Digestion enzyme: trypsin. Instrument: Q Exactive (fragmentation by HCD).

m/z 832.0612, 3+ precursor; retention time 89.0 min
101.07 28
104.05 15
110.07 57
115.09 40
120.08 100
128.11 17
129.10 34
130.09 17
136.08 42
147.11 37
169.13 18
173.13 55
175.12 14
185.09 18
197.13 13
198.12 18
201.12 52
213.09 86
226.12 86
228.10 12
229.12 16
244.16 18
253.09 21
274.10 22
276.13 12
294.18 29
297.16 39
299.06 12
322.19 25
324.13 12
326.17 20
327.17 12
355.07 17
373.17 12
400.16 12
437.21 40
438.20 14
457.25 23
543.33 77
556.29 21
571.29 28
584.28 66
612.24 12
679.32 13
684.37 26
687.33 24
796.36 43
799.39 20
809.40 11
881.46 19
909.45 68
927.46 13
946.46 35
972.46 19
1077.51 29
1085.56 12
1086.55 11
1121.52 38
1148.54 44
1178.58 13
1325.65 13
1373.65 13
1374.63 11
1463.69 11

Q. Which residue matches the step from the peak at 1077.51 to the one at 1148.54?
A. The residue matching the gap of 71.03 is alanine (A), residue mass 71.04.

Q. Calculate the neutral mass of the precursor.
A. 2493.162 Da, calculated as (m/z − 1.00728) × 3.

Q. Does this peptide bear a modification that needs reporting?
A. No, nothing to report.

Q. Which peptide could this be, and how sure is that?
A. LAHDFPDLPDPQAMFDINYFK (prob. 99%)

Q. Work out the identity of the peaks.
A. 101.07 imm Q, 104.05 imm M, 110.07 imm H, 120.08 imm F, 129.10 y1-H2O, 130.09 y1-NH3, 136.08 imm Y, 147.11 y1, 185.09 int PD-CO, 198.12 int PQ-CO, 201.12 int DL-CO, 213.09 int PD, 226.12 int PQ, 229.12 int DL, 253.09 int HD, 294.18 y2, 297.16 int PQA, 322.19 b3, 324.13 int AHD, 326.17 int PDL, 400.16 int HDF, 437.21 b4, 457.25 y3, 556.29 a5, 571.29 y4, 584.28 b5, 684.37 y5, 687.33 y11(2+), 796.36 b7, 799.39 y6, 909.45 b8, 946.46 y7, 1077.51 y8, 1121.52 b10, 1148.54 y9, 1373.65 y11